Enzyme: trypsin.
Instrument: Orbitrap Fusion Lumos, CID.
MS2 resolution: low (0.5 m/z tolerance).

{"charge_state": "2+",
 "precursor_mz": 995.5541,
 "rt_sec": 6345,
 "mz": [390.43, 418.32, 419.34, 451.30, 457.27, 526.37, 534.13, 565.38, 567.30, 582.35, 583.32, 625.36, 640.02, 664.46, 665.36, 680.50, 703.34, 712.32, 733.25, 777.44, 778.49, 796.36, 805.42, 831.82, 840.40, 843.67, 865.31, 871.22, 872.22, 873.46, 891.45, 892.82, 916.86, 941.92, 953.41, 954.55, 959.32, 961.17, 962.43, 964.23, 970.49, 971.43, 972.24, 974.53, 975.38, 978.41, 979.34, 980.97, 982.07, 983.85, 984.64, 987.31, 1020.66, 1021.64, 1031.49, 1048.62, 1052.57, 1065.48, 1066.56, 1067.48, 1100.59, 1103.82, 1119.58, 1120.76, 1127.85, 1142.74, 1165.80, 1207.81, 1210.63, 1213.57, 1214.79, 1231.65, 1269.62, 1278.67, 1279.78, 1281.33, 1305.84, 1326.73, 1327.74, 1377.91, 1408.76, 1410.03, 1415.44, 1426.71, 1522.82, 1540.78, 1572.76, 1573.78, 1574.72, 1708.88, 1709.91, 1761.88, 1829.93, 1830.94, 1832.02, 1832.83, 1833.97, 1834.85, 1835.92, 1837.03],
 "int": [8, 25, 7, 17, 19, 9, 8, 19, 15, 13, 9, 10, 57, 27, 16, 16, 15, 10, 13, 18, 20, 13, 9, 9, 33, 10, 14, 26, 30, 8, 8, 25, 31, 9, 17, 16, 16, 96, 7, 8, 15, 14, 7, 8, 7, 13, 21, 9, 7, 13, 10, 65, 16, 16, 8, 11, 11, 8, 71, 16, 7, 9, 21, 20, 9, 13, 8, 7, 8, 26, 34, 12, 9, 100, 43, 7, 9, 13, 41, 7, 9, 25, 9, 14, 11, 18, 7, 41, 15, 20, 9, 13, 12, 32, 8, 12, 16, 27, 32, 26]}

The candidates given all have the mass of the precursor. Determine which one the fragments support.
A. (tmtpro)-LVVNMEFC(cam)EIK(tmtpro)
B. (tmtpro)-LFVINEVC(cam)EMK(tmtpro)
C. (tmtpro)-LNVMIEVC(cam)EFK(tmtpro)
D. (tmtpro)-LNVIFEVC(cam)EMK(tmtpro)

Answer: B

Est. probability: 99%
Annotation:
451.30: y1
582.35: y2
970.49: y5
1213.57: y7
1326.73: y8
1572.76: y10
418.32: b1
565.38: b2
664.46: b3
777.44: b4
891.45: b5
1020.66: b6
1119.58: b7
1408.76: b9
1522.82: b10-NH3
390.43: a1
419.34: b1 13C